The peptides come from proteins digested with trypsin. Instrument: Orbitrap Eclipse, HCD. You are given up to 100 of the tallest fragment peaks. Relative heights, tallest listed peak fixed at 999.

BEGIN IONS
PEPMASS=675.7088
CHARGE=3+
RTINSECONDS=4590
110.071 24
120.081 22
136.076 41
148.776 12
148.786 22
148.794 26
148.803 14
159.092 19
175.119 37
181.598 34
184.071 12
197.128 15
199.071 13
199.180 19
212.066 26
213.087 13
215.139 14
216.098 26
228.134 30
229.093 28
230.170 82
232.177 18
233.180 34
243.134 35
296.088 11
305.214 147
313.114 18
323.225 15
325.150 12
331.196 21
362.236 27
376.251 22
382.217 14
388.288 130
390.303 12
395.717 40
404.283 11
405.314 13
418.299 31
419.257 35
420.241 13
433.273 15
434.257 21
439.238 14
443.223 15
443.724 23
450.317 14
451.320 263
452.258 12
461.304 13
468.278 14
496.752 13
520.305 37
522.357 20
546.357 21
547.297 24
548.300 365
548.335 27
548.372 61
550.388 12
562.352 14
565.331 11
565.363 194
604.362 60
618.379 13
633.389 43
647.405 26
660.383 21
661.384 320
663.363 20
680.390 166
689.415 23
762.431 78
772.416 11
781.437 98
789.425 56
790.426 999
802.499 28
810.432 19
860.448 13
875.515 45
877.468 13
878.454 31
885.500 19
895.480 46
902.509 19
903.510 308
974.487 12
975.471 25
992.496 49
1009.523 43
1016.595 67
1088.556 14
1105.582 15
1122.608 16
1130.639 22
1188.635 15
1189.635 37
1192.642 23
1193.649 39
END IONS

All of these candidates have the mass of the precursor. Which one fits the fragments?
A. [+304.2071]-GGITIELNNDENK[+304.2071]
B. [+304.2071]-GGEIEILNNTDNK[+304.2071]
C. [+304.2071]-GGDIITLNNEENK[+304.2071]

The answer is B, [+304.2071]-GGEIEILNNTDNK[+304.2071].

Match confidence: 0.99
Ions assigned:
m/z 451.320: y1
m/z 565.363: y2
m/z 680.390: y3
m/z 781.437: y4
m/z 895.480: y5
m/z 1009.523: y6
m/z 1122.608: y7
m/z 362.236: b1
m/z 419.257: b2
m/z 548.300: b3
m/z 661.384: b4
m/z 790.426: b5
m/z 903.510: b6
m/z 1016.595: b7
m/z 1130.639: b8
m/z 548.335: y2-17
m/z 663.363: y3-17
m/z 382.217: y4-18^2+
m/z 877.468: y5-18
m/z 878.454: y5-17
m/z 439.238: y5-18^2+
m/z 992.496: y6-17
m/z 496.752: y6-17^2+
m/z 1105.582: y7-17
m/z 772.416: b5-18
m/z 885.500: b6-18
m/z 520.305: a3
m/z 633.389: a4
m/z 762.431: a5
m/z 875.515: a6
m/z 215.139: internal-EI-28
m/z 216.098: internal-NT
m/z 228.134: internal-LN
m/z 229.093: internal-NN
m/z 243.134: internal-EI
m/z 443.223: internal-LNNT
m/z 305.214: intact tag